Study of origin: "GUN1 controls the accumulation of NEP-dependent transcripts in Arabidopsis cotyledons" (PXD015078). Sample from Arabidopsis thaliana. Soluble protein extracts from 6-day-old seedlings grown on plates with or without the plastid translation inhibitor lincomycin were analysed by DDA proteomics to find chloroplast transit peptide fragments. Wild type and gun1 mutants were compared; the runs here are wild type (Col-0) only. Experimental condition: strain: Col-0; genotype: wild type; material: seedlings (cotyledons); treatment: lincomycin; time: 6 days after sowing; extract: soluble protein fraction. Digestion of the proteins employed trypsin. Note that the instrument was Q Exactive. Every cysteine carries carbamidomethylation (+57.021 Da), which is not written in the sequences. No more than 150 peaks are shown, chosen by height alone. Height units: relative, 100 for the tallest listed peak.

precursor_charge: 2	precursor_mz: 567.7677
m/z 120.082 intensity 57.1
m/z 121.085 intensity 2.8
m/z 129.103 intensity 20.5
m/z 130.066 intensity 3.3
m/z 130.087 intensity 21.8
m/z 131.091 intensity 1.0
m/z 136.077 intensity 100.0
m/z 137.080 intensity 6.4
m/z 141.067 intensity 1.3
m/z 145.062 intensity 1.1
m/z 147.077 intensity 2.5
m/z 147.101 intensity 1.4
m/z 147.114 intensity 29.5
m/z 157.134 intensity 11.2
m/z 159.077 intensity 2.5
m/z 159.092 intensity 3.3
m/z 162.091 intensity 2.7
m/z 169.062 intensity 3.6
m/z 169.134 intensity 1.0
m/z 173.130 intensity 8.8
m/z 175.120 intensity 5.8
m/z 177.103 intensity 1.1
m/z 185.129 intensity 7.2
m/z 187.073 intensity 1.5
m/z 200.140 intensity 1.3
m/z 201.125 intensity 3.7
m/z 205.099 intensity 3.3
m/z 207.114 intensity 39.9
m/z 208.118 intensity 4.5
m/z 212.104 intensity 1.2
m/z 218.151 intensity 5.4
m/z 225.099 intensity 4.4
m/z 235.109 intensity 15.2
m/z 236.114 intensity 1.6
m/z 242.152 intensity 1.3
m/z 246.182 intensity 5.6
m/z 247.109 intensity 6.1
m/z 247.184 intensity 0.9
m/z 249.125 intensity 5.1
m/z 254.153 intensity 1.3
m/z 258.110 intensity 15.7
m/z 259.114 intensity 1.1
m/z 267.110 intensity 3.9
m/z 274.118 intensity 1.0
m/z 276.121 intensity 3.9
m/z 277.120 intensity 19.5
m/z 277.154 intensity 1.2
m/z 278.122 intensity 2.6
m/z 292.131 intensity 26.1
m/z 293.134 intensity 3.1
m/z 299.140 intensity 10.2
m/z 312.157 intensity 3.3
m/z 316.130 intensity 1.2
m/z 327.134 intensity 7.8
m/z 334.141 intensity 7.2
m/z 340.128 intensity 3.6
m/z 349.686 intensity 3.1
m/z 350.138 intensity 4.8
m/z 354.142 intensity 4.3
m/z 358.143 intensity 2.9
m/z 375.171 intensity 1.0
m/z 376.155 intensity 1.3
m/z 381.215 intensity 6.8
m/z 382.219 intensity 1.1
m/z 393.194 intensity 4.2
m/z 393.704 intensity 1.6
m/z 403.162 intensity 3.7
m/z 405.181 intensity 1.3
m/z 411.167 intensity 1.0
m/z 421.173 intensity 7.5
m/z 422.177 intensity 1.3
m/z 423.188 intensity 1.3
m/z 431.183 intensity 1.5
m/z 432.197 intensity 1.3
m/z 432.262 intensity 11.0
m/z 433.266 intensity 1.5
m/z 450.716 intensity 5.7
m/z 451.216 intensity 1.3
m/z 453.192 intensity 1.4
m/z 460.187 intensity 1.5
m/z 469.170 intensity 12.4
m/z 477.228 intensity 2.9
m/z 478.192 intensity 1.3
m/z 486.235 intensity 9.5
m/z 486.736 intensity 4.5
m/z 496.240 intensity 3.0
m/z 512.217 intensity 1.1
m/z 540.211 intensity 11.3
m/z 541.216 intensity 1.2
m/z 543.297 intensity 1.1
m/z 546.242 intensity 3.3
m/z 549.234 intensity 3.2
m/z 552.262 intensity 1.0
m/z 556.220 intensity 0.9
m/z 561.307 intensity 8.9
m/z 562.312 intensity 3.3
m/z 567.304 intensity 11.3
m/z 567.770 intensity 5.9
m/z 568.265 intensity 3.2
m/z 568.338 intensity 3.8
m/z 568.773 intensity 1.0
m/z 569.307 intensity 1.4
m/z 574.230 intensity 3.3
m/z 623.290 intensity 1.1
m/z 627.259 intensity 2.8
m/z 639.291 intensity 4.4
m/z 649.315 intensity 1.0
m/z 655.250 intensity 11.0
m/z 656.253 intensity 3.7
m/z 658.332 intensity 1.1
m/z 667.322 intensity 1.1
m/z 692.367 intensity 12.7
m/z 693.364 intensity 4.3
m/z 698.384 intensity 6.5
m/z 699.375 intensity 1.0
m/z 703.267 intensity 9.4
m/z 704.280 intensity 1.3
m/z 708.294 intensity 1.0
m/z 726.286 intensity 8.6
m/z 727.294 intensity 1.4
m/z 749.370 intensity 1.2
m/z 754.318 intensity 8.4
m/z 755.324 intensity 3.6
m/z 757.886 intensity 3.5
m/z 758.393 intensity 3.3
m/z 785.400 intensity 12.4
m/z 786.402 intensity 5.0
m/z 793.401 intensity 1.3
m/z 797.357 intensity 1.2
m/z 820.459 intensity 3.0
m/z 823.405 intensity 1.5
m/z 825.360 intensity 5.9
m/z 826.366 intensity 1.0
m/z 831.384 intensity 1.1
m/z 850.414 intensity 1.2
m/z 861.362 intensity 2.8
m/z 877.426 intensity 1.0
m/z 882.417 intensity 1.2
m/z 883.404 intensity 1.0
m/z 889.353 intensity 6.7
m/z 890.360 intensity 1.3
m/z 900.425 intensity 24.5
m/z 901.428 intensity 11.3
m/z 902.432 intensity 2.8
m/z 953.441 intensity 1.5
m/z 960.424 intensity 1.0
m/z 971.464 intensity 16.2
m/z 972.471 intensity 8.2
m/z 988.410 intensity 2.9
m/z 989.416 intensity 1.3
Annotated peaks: 147.114 = y1, 246.182 = y2, 432.262 = y3, 561.307 = y4, 349.686 = y5++, 785.400 = y6, 900.425 = y7, 450.716 = y7++, 971.464 = y8, 486.235 = y8++, 235.109 = b2, 350.138 = b3, 574.230 = b5, 703.267 = b6, 889.353 = b7, 129.103 = y1-H2O, 130.087 = y1-NH3, 543.297 = y4-H2O, 882.417 = y7-H2O, 883.404 = y7-NH3, 477.228 = y8-H2O++, 556.220 = b5-H2O, 207.114 = a2, 861.362 = a7, 567.770 = parent++, 159.077 = internal AD-CO, 187.073 = internal AD, 225.099 = internal SH, 267.110 = internal HE, 316.130 = internal EW, 340.128 = internal DSH, 354.142 = internal SHE, 411.167 = internal ADSH, 453.192 = internal HEW, 469.170 = internal DSHE, 552.262 = internal HEWV, 136.077 = imm Y, 159.092 = imm W, 131.091 = y1-NH3 isotope, 137.080 = imm Y isotope, 208.118 = a2 isotope, 236.114 = b2 isotope, 247.184 = y2 isotope, 433.266 = y3 isotope, 451.216 = y7++ isotope, 486.736 = y8++ isotope, 562.312 = y4 isotope, 786.402 = y6 isotope, 890.360 = b7 isotope, 901.428 = y7 isotope, 902.432 = y7 2nd isotope, 972.471 = y8 isotope
Peptide candidates:
1. YADSHEWVK | 99%
Chemical formula: C52H71N13O16
Monoisotopic mass: 1133.5142 Da
Mass error: +5.9 ppm
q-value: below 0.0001
Residues whose order the peaks leave open: none